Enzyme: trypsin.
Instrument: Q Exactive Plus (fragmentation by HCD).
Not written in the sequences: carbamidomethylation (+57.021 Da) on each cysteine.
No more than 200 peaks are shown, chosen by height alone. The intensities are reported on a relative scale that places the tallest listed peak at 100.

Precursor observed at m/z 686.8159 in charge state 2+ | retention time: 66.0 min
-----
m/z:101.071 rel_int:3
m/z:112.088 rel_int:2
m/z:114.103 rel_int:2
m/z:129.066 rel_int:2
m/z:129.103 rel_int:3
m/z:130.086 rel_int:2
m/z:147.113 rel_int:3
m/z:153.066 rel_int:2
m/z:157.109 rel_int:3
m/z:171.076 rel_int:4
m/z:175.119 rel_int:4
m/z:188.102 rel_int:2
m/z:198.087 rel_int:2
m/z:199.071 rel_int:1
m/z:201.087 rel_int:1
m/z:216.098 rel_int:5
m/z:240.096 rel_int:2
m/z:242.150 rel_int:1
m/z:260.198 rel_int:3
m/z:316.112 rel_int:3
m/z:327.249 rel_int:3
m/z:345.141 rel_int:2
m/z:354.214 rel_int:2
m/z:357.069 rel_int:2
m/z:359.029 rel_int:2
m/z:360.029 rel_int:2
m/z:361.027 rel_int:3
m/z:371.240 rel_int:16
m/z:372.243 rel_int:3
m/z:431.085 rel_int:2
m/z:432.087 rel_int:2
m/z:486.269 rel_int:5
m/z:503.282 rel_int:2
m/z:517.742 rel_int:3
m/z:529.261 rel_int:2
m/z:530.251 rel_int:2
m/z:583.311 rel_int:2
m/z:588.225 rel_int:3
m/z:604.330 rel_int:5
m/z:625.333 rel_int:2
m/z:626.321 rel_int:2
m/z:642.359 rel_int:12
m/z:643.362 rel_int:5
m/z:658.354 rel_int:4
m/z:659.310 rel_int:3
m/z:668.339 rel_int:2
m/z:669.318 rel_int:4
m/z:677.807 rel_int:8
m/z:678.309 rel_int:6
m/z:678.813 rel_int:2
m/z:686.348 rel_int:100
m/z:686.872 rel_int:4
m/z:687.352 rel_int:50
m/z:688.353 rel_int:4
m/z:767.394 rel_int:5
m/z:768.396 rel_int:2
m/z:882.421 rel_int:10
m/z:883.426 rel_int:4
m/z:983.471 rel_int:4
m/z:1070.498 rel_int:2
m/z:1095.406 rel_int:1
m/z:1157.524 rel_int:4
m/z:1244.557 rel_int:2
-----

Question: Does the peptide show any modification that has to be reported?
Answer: Yes. Modification list: deamidation on N6.

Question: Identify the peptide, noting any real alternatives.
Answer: QSSSTN(deam)YTNELK
Conf.: confident
Alternatives: -

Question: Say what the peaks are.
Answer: [(882.42, "y7"), (677.81, "prec-H2O++"), (678.31, "prec-H2O++ M+1"), (216.10, "b2"), (604.33, "y5"), (767.39, "y6"), (983.47, "y8"), (1157.52, "y10"), (883.43, "y7 M+1"), (147.11, "y1"), (260.20, "y2"), (129.10, "y1-H2O"), (588.23, "b6-H2O"), (101.07, "a1"), (1070.50, "y9"), (345.14, "internal TNE"), (1244.56, "y11"), (503.28, "y4"), (198.09, "b2-H2O"), (678.81, "prec-H2O++ M+2"), (130.09, "y1-NH3"), (188.10, "a2"), (768.40, "y6 M+1"), (199.07, "b2-NH3")]

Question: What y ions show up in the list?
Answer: y1, y2, y4, y5, y6, y7, y8, y9, y10 and y11.

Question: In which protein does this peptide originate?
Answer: LIM domain and actin-binding protein 1 (LIMA1, Q9UHB6), residues 281 to 292.

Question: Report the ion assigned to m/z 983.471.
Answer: Peak at m/z 983.471, assigned y8: the last 8 residues (TNYTNELK), charge 1+.